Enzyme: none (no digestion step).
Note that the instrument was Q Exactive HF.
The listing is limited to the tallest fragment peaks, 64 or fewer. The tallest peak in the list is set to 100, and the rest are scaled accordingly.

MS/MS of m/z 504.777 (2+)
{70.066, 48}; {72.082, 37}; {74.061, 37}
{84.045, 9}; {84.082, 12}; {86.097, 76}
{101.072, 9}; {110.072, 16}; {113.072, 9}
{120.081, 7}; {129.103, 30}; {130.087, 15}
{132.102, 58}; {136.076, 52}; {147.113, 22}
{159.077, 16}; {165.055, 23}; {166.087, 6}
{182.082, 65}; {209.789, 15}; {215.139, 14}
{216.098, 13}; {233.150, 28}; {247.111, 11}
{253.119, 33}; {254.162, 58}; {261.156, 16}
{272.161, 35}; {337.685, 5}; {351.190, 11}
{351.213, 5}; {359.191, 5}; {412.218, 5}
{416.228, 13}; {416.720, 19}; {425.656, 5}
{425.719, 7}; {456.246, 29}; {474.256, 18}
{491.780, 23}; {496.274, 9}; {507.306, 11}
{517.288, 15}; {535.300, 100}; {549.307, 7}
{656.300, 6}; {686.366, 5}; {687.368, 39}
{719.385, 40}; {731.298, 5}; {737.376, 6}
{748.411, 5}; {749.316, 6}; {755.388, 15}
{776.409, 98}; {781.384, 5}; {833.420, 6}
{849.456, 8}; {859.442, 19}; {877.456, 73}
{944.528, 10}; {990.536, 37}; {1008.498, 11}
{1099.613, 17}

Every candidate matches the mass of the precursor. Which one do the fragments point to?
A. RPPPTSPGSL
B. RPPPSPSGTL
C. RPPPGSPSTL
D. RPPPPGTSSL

B. Per candidate, the matched b and y ions number 6 for A, 10 for B, 7 for C and 5 for D.

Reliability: very likely, 90%
Could also be: RPPPSPSGTI [long shot, 10%]
Annotated peaks under the best match: {"b5": 535.300, "b8": 776.409, "imm(L/I)": 86.097, "b9": 877.456, "y1": 132.102, "b2": 254.162, "imm(P)": 70.066, "b7": 719.385, "imm(T)": 74.061, "y3-H2O": 272.161, "y5-H2O": 456.246, "y2": 233.150, "b9-H2O": 859.442, "y5": 474.256, "int(GT)": 159.077, "b5-H2O": 517.288, "y8": 755.388, "y2-H2O": 215.139, "a5": 507.306, "b7-H2O++": 351.190, "a9": 849.456, "y4-H2O": 359.191, "a8": 748.411, "b3": 351.213}